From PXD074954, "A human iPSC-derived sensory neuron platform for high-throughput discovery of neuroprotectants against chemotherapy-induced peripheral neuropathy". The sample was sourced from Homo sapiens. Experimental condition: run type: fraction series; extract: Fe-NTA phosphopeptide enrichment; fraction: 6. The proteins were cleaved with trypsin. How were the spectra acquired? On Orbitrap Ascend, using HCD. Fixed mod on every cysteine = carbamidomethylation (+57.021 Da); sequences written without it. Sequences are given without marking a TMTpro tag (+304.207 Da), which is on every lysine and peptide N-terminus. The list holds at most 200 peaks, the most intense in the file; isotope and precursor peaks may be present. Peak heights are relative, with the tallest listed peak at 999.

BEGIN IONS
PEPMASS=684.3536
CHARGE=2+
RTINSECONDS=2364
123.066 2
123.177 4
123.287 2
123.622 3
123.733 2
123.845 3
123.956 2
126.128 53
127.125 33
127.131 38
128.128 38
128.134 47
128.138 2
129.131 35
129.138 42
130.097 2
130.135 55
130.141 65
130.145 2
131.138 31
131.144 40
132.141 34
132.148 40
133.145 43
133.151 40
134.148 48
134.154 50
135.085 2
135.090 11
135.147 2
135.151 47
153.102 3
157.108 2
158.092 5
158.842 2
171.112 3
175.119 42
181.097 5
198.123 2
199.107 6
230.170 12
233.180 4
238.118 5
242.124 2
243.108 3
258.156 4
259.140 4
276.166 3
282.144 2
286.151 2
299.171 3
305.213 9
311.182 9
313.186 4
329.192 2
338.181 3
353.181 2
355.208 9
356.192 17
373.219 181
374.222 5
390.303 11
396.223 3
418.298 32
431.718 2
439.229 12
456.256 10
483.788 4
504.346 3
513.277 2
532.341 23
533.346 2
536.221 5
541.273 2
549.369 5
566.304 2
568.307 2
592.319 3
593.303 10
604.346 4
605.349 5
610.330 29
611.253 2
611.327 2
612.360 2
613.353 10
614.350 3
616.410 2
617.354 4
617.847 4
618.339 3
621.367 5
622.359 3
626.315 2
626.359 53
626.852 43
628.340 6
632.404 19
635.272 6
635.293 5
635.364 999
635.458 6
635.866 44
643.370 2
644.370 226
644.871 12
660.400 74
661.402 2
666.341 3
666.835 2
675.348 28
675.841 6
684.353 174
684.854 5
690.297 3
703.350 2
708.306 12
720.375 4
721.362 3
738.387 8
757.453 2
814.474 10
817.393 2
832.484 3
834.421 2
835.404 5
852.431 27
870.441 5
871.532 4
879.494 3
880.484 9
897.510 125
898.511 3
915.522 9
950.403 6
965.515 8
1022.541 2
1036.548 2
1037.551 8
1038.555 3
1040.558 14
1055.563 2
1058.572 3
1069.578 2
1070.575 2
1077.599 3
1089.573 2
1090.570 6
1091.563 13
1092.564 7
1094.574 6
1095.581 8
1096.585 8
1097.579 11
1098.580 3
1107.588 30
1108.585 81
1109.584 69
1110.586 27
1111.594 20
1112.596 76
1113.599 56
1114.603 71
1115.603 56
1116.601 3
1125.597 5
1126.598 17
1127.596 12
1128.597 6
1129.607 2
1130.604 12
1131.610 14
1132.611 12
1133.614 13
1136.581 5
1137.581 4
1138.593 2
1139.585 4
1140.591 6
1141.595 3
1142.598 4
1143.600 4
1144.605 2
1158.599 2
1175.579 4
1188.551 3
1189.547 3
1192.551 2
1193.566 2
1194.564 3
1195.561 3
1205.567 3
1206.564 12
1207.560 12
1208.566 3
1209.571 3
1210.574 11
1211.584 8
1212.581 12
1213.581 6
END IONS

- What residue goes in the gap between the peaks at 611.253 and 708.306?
  The gap amounts to 97.053; the matching residue is proline (P) at residue mass 97.053.

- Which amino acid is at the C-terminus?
  R (arginine).

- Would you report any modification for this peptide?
  Yes; phosphorylation on T6.

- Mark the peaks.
  175.119 is y1 +R | 276.166 is y2 +T | 373.219 is y3 +P | 611.253 is y5 +GT[Phospho] | 708.306 is y6 +P | 950.403 is y8 +NQ | 418.298 is b1 +L | 532.341 is b2 +N | 660.400 is b3 +Q | 757.453 is b4 +P | 814.474 is b5 +G | 157.108 is y1-18 | 158.092 is y1-17 | 258.156 is y2-18 | 259.140 is y2-17 | 355.208 is y3-18 | 356.192 is y3-17 | 456.256 is y4-98 | 536.221 is y4-18 | 513.277 is y5-98 | 610.330 is y6-98 | 690.297 is y6-18 | 738.387 is y7-98 | 852.431 is y8-98 | 643.370 is b3-17 | 897.510 is b6-98 | 1175.579 is b8-18 | 390.303 is a1 | 504.346 is a2 | 632.404 is a3 | 635.364 is precursor-98^2 | 675.348 is precursor-18^2 | 675.841 is precursor-17^2 | 684.353 is precursor^2 | 171.112 is internal PT-28 | 181.097 is internal PT-18 | 199.107 is internal PT | 243.108 is internal NQ | 305.213 is tag ion | 126.128 is reporter ion | 127.125 is reporter ion | 127.131 is reporter ion | 128.128 is reporter ion | 128.134 is reporter ion | 128.138 is reporter ion | 129.131 is reporter ion | 129.138 is reporter ion | 130.135 is reporter ion | 130.141 is reporter ion | 130.145 is reporter ion | 131.138 is reporter ion | 131.144 is reporter ion | 132.141 is reporter ion | 132.148 is reporter ion | 133.145 is reporter ion | 133.151 is reporter ion | 134.148 is reporter ion | 134.154 is reporter ion | 135.147 is reporter ion | 135.151 is reporter ion | 374.222 is y3+i | 533.346 is b2+i | 611.327 is y6-98+i | 635.866 is precursor-98^2+i | 661.402 is b3+i | 684.854 is precursor^2+i | 898.511 is b6-98+i

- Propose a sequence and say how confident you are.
  LNQPGT[Phospho]PTR
Estimated probability: 0.99

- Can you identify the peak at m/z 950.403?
  At m/z 950.403: y8, corresponding to the last 8 residues (NQPGTPTR), charge 1+.

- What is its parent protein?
  Dual specificity mitogen-activated protein kinase kinase 2 (MAP2K2, P36507), residues 389 to 397.

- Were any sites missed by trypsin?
  It has none.